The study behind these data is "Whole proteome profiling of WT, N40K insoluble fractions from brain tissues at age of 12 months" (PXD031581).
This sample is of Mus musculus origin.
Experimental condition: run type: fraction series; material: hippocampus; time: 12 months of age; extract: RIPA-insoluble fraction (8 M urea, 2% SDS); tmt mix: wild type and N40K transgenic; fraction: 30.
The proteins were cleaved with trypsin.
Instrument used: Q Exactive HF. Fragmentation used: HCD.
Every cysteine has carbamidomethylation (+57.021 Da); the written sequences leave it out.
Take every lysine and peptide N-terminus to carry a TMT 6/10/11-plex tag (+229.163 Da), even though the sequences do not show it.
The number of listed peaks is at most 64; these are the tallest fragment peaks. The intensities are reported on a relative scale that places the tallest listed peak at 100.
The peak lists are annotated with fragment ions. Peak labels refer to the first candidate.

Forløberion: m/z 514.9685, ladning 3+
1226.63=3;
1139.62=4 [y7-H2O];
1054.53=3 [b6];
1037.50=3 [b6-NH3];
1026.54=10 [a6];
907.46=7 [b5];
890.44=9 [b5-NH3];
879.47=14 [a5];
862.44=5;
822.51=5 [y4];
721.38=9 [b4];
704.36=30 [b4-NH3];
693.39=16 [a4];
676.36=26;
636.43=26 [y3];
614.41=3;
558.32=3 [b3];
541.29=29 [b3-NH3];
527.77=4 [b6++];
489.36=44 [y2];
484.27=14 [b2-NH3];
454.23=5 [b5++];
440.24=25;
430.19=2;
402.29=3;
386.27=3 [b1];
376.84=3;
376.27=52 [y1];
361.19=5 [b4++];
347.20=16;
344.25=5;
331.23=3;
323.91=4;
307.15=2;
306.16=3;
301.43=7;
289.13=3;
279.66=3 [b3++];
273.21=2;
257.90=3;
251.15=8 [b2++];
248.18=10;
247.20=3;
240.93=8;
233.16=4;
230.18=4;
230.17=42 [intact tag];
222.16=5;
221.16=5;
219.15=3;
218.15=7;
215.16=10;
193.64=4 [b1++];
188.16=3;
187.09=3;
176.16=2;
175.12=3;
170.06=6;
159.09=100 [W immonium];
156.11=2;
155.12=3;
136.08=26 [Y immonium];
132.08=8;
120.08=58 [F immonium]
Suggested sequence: RDGYWFLK
Confidence: firm, 99%
Also possible: n/a
PTMs: only the fixed ones
Molecular formula: C69[13C]8H113N15[15N]2O16
Precursor mass error: +4.9 ppm
Share of listed intensity explained: 72%
Backbone bonds with an ion: 7 of 7
Stretches of unproven order: none